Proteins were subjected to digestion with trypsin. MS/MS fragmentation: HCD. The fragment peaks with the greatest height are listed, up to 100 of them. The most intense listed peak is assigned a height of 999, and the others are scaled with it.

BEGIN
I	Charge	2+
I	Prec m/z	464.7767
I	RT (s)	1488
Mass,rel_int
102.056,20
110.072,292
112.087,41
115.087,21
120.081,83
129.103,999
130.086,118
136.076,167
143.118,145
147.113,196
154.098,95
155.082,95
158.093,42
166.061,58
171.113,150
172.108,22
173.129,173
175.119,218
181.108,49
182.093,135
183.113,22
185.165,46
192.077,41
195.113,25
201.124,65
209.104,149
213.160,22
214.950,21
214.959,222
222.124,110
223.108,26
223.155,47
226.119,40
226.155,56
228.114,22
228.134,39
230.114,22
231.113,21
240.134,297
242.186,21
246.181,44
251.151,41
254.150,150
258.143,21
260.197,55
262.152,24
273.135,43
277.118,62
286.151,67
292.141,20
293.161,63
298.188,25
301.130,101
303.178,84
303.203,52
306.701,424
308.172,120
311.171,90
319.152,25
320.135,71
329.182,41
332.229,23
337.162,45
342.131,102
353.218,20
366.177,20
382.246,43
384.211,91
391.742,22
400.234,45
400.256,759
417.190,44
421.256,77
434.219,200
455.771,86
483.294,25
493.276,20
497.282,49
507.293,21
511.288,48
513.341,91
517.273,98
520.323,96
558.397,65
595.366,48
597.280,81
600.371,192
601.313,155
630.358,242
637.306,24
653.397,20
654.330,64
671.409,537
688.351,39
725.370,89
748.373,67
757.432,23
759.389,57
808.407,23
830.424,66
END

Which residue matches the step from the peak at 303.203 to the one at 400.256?
The two peaks differ by 97.053; this matches proline (P), residue mass 97.053.

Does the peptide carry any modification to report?
None.

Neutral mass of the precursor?
A neutral mass of 927.539 Da follows from (m/z − 1.00728) × 2.

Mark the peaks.
y1 +K = 147.113 | y2 +V = 246.181 | y3 +G = 303.203 | y4 +P = 400.256 | y5 +L = 513.341 | y6 +S = 600.371 | y7 +A = 671.409 | b2 +EK = 258.143 | b3 +A = 329.182 | y1-18 = 129.103 | y1-17 = 130.086 | y4-18 = 382.246 | y7-18 = 653.397 | y8-17^2 = 391.742 | b2-18 = 240.134 | b3-18 = 311.171 | b5-18 = 511.288 | a1 = 102.056 | prec-18^2 = 455.771 | PGV internal = 254.150

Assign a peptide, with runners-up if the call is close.
EKASLPGVK
Confidence in the match: 0.99
Next best: -

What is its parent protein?
Elongation factor 1-beta (EEF1B2, P24534, Homo sapiens), residues 65 to 73.

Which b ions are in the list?
b2 and b3.

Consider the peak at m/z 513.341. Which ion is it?
The ion observed at m/z 513.341 is y5. It represents the last 5 residues (LPGVK), charge 1+.